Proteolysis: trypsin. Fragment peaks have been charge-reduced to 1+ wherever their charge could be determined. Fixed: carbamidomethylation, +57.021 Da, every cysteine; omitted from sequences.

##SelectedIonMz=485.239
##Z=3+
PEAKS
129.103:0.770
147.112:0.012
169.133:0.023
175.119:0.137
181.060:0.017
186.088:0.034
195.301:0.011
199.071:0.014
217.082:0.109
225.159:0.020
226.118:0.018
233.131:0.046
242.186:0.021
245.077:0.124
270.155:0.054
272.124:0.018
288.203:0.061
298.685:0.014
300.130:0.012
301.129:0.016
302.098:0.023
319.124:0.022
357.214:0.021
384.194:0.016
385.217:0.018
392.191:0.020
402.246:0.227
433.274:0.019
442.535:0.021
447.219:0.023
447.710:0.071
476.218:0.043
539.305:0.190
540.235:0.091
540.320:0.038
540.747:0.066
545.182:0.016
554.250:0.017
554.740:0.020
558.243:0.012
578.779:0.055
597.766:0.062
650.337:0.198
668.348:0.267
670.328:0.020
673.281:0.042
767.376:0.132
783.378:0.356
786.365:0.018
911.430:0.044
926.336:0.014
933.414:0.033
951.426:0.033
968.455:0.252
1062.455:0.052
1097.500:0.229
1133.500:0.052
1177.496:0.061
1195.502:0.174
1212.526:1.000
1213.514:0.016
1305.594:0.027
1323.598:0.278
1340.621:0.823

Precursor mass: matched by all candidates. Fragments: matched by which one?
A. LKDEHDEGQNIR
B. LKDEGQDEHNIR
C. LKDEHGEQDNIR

Selected: B, LKDEGQDEHNIR.

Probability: 99%
Peaks accounted for:
y1: 175.119
int(GQ): 186.088
int(DE-CO): 217.082
b2-NH3: 225.159
b2: 242.186
int(DE): 245.077
y4(2+): 270.155
y2: 288.203
int(DEG): 302.098
b3: 357.214
y3-NH3: 385.217
y6(2+): 392.191
y3: 402.246
y7-H2O(2+): 447.219
y7-NH3(2+): 447.710
y8-NH3(2+): 476.218
y4: 539.305
y10-H2O(2+): 597.766
y5-H2O: 650.337
y5: 668.348
y6: 783.378
b7: 786.365
y7: 911.430
y8-NH3: 951.426
y8: 968.455
y9: 1097.500
y10-NH3: 1195.502
y10: 1212.526
y11-NH3: 1323.598
y11: 1340.621